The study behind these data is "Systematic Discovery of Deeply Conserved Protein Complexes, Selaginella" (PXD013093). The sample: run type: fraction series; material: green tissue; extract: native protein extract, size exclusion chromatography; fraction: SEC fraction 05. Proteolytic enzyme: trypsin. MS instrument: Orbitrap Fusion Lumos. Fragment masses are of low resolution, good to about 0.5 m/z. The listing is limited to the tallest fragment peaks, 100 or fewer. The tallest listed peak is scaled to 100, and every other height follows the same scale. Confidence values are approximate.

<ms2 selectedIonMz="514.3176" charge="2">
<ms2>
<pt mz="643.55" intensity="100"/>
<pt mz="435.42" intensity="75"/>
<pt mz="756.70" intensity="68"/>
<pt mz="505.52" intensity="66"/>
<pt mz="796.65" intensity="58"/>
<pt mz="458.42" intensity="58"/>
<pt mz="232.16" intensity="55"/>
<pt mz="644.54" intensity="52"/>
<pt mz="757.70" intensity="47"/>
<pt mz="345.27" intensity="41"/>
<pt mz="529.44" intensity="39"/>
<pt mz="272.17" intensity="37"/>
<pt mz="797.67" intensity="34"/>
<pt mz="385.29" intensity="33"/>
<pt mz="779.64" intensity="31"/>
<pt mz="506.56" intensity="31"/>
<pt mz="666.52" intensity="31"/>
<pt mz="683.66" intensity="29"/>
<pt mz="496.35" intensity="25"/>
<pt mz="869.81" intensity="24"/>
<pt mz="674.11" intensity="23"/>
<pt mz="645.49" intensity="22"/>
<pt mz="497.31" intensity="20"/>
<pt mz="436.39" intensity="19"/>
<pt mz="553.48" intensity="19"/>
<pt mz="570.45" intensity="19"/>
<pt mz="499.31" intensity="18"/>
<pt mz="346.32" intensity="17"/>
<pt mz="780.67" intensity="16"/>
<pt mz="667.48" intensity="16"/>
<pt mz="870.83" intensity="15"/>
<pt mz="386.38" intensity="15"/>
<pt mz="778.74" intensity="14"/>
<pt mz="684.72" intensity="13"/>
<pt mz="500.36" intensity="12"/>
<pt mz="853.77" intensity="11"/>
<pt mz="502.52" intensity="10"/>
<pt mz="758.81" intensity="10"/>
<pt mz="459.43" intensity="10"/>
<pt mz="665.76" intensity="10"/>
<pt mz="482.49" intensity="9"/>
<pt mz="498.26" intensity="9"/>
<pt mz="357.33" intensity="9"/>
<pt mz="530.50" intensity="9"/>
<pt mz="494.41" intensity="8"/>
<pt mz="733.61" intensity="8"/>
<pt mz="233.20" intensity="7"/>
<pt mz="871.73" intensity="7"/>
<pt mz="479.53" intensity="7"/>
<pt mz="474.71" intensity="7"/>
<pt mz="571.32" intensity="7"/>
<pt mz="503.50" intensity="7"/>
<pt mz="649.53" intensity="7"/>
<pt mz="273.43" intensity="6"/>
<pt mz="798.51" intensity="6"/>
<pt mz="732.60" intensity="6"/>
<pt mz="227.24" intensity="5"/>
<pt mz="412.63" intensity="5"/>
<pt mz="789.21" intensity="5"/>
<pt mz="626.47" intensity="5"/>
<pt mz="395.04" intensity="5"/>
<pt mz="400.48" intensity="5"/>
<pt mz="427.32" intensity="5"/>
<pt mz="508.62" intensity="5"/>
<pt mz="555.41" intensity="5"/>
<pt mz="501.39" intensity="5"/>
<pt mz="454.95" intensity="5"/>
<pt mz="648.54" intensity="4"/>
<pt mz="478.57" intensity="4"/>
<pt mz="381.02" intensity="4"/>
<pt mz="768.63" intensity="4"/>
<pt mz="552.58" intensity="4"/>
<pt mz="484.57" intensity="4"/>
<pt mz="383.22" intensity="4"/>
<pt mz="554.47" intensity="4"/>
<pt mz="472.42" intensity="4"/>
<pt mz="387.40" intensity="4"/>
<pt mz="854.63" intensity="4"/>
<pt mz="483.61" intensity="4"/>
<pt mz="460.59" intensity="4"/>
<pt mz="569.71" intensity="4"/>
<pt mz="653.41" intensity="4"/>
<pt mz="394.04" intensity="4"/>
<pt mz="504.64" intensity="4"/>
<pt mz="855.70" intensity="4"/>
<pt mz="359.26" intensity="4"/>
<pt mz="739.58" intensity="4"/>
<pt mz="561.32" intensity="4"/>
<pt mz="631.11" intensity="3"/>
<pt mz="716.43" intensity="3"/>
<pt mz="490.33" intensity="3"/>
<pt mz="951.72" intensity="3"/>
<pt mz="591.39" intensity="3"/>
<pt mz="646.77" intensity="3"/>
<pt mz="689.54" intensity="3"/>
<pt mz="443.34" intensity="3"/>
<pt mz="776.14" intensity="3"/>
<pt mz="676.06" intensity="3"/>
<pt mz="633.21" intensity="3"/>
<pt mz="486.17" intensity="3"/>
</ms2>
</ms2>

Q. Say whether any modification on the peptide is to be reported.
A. No, there is none to report.

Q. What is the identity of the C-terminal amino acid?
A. It is arginine (R).

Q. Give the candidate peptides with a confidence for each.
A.
1) SALLNALIGR [99%]

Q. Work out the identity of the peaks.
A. 232.16 (y(2)), 272.17 (b(3)), 345.27 (y(3)), 357.33 (a(4)), 385.29 (b(4)), 435.42 (y(8) 2+), 458.42 (y(4)), 459.43 (y(4) iso1), 482.49 (b(5)-NH3), 483.61 (b(5)-NH3 iso1), 499.31 (b(5)), 505.52 (prec-H2O 2+), 529.44 (y(5)), 530.50 (y(5) iso1), 553.48 (b(6)-NH3), 554.47 (b(6)-NH3 iso1), 570.45 (b(6)), 571.32 (b(6) iso1), 626.47 (y(6)-NH3), 643.55 (y(6)), 644.54 (y(6) iso1), 683.66 (b(7)), 684.72 (b(7) iso1), 739.58 (y(7)-NH3), 756.70 (y(7)), 796.65 (b(8)), 797.67 (b(8) iso1), 853.77 (b(9)), 854.63 (b(9) iso1), 869.81 (y(8)), 870.83 (y(8) iso1)

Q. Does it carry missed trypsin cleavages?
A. Zero missed sites.

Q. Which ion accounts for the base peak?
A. Ion y(6) is the peak at m/z 643.55: the last 6 residues (NALIGR), charge 1+.